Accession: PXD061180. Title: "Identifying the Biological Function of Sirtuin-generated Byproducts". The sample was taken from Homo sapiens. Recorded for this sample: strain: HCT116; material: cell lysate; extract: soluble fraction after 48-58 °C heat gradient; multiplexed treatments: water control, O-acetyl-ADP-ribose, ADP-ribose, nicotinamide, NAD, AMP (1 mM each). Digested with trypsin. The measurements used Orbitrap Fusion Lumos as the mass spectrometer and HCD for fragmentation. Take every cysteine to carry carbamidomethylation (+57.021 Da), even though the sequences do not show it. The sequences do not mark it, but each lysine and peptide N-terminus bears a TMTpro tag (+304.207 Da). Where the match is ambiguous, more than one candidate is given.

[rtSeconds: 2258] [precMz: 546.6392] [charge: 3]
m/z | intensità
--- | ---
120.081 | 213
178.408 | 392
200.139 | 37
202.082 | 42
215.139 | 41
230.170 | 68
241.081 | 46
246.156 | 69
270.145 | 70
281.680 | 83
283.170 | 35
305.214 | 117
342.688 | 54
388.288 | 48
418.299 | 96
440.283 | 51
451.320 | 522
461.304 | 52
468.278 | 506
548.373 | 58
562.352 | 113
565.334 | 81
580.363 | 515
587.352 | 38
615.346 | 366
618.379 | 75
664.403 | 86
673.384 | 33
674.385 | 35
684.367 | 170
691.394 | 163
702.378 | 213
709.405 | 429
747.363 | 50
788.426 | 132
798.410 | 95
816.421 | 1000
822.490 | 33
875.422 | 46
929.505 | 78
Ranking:
1. YFSNIEEK (99%)
Monoisotopic mass: 1636.8958 Da | Mass error: +0.0 ppm | Protein: Iron-sulfur cluster co-chaperone protein HscB (HSCB, Q8IWL3) | Species: Homo sapiens | Observed mass: 1636.896 Da
Explained peaks:
451.320: y1+
580.363: y2+
709.405: y3+
822.490: y4+
468.278: b1+
615.346: b2+
702.378: b3+
816.421: b4+
929.505: b5+
562.352: y2-H2O+
281.680: y2-H2O++
691.394: y3-H2O+
684.367: b3-H2O+
798.410: b4-H2O+
440.283: a1+
587.352: a2+
674.385: a3+
788.426: a4+
202.082: int(SN)
120.081: imm(F)
305.214: cleaved tag